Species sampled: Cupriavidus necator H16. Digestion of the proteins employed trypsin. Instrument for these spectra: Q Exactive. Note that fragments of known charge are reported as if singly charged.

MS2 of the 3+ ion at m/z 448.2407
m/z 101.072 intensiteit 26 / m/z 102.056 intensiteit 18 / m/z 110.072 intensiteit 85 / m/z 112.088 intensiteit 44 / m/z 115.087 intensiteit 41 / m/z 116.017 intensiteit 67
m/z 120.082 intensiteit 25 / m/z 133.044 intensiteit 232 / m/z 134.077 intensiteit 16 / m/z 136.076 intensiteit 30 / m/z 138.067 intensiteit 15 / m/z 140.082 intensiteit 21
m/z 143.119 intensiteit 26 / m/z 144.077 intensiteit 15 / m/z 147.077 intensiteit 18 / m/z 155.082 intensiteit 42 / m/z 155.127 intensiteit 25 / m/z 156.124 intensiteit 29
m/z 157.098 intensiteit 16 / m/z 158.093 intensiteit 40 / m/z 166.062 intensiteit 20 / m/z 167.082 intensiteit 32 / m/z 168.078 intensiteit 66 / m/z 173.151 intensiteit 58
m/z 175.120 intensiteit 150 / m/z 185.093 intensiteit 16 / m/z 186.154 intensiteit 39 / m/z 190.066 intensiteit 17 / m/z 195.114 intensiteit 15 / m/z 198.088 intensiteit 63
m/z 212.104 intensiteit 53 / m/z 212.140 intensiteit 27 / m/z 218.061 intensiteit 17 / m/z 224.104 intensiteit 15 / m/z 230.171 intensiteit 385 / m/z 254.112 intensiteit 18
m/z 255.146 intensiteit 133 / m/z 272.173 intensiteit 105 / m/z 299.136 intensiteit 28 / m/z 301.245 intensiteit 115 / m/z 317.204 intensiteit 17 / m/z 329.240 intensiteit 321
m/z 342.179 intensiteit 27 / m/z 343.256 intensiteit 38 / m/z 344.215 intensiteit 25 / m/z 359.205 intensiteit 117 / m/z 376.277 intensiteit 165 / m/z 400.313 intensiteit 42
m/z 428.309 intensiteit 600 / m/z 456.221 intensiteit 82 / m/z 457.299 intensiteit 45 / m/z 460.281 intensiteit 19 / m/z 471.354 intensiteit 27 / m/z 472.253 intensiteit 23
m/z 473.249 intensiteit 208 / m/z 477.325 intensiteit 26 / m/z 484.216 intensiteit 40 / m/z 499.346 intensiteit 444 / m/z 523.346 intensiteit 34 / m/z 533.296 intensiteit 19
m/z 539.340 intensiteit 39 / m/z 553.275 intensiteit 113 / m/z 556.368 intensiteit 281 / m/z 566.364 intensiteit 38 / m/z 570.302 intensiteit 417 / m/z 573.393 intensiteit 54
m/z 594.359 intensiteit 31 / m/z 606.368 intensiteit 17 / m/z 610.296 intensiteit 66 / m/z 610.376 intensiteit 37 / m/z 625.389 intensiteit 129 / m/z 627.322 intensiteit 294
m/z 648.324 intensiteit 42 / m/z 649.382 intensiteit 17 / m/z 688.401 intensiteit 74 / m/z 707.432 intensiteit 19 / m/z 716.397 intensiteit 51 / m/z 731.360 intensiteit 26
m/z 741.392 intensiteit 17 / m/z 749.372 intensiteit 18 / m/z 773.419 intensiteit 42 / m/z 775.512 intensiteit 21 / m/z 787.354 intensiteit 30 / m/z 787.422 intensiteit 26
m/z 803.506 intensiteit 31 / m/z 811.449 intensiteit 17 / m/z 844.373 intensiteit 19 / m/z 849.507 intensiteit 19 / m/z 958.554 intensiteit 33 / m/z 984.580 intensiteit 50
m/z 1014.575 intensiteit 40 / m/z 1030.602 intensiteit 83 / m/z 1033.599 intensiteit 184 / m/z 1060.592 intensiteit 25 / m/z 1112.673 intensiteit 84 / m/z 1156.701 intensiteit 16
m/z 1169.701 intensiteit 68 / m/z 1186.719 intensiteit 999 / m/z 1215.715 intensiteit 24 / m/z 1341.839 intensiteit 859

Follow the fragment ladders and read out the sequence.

Precursor at m/z 448.2407 and 3+, hence neutral mass 1341.700 Da.

y ions read from the C-terminal end; the starting point is water plus a proton (19.018):
y1 175.120: +156.102 = R
y2 272.173: +97.053 = P
y3 359.205: +87.032 = S
y4 473.249: +114.044 = N
y5 570.302: +97.053 = P
y6 627.322: +57.020 = G
y7 787.354: +160.032 = C(+57.02)
y8 844.373: +57.019 = G
How far from the last y ion to MH+? 498.33 = a gap that may be L/I + R, after taking off the terminal +229.16 (this step gives no order)

From a start of one proton (1.007), the b ions read from the N-terminal end:
b1 329.240: +328.233 = V with the terminal +229.16
b2 428.309: +99.069 = V
b3 499.346: +71.037 = A
b4 556.368: +57.022 = G
b5 716.397: +160.029 = C(+57.02)
b6 773.419: +57.022 = G

It matches (tmt)-VVAGC(cam)GPNSPR, which is 1341.703 Da by calculation.

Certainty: 99%
Peak labels:
* 428.309 = b2
* 499.346 = b3
* 570.302 = y5
* 230.171 = whole tag
* 329.240 = b1
* 627.322 = y6
* 556.368 = b4
* 133.044 = imm. C(cam)
* 473.249 = y4
* 175.120 = y1
* 255.146 = y2-NH3
* 359.205 = y3
* 301.245 = a1
* 553.275 = y5-NH3
* 272.173 = y2
* 456.221 = y4-NH3
* 688.401 = a5
* 610.296 = y6-NH3
* 212.104 = int. PN
* 716.397 = b5
* 112.088 = imm. R-NH3
* 773.419 = b6
* 400.313 = a2
* 155.082 = int. GP
* 158.093 = y1-NH3
* 167.082 = int. SP-H2O
* 787.354 = y7
* 299.136 = int. PNS
* 471.354 = a3
* 342.179 = y3-NH3
* 844.373 = y8
* 218.061 = int. GC(cam)
* 190.066 = int. GC(cam)-CO
* 157.098 = int. SP-CO
* 185.093 = int. SP